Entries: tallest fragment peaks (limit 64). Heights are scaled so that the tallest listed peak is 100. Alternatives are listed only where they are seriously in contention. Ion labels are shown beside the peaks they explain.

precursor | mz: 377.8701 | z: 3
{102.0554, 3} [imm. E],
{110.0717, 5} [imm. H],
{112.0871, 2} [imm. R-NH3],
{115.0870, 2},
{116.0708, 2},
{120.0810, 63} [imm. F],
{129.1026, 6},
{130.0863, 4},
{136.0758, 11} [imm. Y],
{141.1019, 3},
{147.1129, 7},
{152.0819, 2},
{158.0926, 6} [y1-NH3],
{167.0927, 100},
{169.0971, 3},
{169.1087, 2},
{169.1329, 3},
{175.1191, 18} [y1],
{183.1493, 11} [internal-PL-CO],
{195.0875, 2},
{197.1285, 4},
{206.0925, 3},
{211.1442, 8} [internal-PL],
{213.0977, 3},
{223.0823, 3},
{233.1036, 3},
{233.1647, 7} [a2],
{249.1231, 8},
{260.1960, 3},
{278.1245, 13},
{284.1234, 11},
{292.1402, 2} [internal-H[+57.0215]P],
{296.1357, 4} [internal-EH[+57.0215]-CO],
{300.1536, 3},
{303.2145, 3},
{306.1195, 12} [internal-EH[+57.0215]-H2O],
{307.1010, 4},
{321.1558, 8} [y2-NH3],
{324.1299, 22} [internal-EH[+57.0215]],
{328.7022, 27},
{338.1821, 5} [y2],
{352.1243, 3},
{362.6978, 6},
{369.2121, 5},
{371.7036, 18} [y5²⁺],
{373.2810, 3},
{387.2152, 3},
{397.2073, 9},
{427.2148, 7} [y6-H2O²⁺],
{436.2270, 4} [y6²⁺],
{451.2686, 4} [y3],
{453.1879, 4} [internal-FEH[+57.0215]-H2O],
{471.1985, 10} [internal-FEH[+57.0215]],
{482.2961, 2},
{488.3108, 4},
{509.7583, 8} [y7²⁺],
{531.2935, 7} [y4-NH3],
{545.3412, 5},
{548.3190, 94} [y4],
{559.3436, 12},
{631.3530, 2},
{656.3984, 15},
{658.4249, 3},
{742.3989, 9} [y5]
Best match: LFEH[+57.0215]PLYR (probable, 90%)
PTMs: carbamidomethylation on H4 | Chemical formula: C54H78N14O13 | Precursor error: +1.1 ppm | Share of listed intensity explained: 54% | Backbone bonds with an ion: 7 of 7 | Protein match: Extracellular serine/threonine protein kinase FAM20C (FAM20C, Q8IXL6) | Taxon: Homo sapiens | Observed mass: 1130.588 Da

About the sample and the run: The sample analysed here came from Homo sapiens. The sample: strain: HepG2; material: cells; genotype: FLAG-tagged Fam20C overexpression; extract: anti-FLAG immunoprecipitation, in-gel digest. Digestion enzyme: trypsin. Acquisition details: instrument Q Exactive, fragmentation HCD.